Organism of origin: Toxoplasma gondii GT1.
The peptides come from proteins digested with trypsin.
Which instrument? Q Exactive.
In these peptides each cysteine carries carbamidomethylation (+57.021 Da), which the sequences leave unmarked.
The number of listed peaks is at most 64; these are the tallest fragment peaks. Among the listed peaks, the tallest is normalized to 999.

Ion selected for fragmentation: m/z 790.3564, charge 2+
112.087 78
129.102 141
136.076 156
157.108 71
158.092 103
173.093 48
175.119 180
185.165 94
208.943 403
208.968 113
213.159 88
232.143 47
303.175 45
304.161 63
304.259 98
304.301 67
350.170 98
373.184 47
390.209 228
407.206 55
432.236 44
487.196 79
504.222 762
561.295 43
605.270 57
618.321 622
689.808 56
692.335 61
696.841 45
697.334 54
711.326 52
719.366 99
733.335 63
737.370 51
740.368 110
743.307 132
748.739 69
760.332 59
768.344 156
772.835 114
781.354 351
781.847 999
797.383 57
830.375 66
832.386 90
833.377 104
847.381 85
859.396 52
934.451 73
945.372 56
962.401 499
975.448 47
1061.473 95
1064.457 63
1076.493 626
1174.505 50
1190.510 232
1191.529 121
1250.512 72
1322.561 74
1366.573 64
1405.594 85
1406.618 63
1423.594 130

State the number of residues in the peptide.
Peptide length = 14 residues.

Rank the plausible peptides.
RTMDTQNDVESAGR
Posterior probability: 0.99

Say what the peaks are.
imm(R-NH3) (112.09) | y1-H2O (157.11) | y1-NH3 (158.09) | y1 (175.12) | y2 (232.14) | y3 (303.18) | y4-NH3 (373.18) | y4 (390.21) | b4-NH3 (487.20) | b4 (504.22) | b5 (605.27) | y6 (618.32) | b6 (733.34) | precursor-H2O(2+) (781.35) | precursor-NH3(2+) (781.85) | y8-NH3 (830.38) | b7 (847.38) | b8-NH3 (945.37) | b8 (962.40) | y9 (975.45) | b9 (1061.47) | y10 (1076.49) | y11-NH3 (1174.51) | b10 (1190.51) | y11 (1191.53) | y12 (1322.56) | b13 (1405.59) | y13 (1423.59)

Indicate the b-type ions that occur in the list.
b4, b5, b6, b7, b8, b9, b10 and b13.

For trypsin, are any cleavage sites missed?
The chain stayed uncut after R1, which makes 1.

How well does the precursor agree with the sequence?
That is an error of -4.7 ppm, since the calculated m/z is 790.3601.